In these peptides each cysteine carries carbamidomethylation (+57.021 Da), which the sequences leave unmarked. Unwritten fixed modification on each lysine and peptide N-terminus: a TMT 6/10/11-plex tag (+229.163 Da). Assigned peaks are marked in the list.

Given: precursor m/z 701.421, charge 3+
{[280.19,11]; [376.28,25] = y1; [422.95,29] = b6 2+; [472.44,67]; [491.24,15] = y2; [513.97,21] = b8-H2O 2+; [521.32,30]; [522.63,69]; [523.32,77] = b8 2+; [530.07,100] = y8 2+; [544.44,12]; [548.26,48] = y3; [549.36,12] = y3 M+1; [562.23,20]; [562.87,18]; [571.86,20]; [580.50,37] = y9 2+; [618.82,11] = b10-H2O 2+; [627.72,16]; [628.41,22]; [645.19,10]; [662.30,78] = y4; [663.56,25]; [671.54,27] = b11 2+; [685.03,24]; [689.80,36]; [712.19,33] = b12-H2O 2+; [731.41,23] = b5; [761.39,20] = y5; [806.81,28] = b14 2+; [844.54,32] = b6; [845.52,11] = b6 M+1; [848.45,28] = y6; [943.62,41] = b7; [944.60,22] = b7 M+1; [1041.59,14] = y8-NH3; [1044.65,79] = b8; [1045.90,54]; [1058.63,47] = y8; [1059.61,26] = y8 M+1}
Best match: VSTTLIVTPISVNGDK
Reliability: 99%
Elemental formula: C88[13C]8H166N20[15N]2O29 | Calculated monoisotopic mass: 2101.2400 Da | Precursor neutral mass: 2101.241 Da | Stretches of unproven order: V1-L5, P9-I10

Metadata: The sample was prepared from Paratrimastix pyriformis. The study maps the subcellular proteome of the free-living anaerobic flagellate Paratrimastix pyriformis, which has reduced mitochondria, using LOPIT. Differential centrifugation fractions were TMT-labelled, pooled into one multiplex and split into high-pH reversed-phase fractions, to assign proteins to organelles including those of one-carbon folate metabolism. Sample conditions: material: cells; tmt channels: differential centrifugation subcellular fractions (LOPIT). The protein sample was treated with trypsin for digestion. MS/MS on Orbitrap Fusion, fragmentation by CID. Fragments were measured at unit resolution, so match them within 0.5 m/z.